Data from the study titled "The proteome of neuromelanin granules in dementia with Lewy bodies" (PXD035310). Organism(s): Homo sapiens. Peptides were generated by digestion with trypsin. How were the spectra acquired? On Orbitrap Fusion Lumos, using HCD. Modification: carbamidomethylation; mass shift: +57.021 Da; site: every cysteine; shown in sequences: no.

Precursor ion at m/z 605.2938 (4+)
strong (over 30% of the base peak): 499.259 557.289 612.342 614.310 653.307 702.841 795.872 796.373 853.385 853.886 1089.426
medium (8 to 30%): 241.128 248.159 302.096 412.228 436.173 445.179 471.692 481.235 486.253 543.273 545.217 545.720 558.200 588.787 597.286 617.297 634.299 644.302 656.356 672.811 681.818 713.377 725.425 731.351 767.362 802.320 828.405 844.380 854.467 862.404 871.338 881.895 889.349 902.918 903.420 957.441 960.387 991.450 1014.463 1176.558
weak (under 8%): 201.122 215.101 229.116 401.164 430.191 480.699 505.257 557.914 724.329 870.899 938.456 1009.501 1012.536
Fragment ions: none
Putative IDs: no confident match
Measured neutral mass: 2417.146 Da